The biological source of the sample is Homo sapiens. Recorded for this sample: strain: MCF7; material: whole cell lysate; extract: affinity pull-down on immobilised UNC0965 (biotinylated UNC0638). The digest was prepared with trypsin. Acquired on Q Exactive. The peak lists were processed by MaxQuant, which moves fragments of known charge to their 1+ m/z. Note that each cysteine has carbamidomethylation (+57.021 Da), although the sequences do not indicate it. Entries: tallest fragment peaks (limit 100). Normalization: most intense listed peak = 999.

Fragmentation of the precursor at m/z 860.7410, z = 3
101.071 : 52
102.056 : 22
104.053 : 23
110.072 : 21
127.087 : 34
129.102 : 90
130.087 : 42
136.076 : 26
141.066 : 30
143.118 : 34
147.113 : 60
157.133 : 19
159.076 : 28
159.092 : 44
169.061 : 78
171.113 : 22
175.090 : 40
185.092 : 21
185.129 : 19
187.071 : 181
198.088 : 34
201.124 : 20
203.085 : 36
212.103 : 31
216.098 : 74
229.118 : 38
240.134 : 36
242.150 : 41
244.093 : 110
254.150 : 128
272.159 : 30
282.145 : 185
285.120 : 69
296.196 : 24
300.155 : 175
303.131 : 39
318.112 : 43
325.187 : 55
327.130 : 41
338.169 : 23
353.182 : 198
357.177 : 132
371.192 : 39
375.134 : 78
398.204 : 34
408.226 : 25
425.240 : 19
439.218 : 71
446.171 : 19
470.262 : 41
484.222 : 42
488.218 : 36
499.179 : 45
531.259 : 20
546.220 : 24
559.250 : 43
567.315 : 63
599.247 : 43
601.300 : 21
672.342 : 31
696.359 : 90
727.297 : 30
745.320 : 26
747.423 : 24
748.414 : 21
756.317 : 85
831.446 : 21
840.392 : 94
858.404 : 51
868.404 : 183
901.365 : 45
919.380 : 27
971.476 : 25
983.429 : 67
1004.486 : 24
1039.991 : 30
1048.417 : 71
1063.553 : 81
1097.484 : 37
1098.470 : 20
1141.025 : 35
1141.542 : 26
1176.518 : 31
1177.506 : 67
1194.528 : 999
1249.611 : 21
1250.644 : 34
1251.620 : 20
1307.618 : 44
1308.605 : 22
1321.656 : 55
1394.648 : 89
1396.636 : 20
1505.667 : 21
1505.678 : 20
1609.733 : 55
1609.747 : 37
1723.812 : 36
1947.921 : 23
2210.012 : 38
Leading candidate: EGIAMDQLLSQSLPNDGDEKYEK
Reliability: confident, 99%
Modifications: none
Molecular formula: C109H174N28O42S
Calculated mass: 2579.2061 Da
Precursor error: -1.9 ppm
Intensity explained: 77%
Bonds covered: 17 of 22
Protein's organism: Homo sapiens
Observed mass: 2579.201 Da
Stretches of unproven order: E1-G2, D6-Q7, S10-Q11, G17-D18, Y21-E22
Marked peaks:
101.071 → imm. Q
102.056 → a1
104.053 → imm. M
129.102 → y1-H2O
130.087 → y1-NH3
136.076 → imm. Y
143.118 → internal GI-CO
147.113 → y1
157.133 → internal IA-CO
159.076 → a2
169.061 → b2-H2O
171.113 → internal GI
175.090 → internal AM-CO
185.129 → internal IA
187.071 → b2
198.088 → internal SQ-H2O
201.124 → internal LS
203.085 → internal AM
212.103 → internal PN
216.098 → internal SQ
242.150 → internal QL
244.093 → internal DQ
272.159 → a3
282.145 → b3-H2O
285.120 → internal SQS-H2O
300.155 → b3
303.131 → internal SQS
318.112 → internal AMD
325.187 → internal LPN
327.130 → internal PND
353.182 → b4-H2O
357.177 → internal DQL
371.192 → b4
375.134 → internal MDQ
439.218 → y3
446.171 → internal AMDQ
470.262 → internal DQLL
484.222 → b5-H2O
488.218 → internal MDQL
499.179 → internal PNDGD
567.315 → y4
599.247 → b6-H2O
696.359 → y5
727.297 → b7-H2O
745.320 → b7
840.392 → b8-H2O
858.404 → b8
868.404 → y7
971.476 → b9
983.429 → y8
1039.991 → y18++
1097.484 → y9
1141.025 → y20++
1176.518 → y10-H2O
1177.506 → y10-NH3
1194.528 → y10
1307.618 → y11
1394.648 → y12
1505.678 → y13-NH3
1609.733 → y14
2210.012 → y19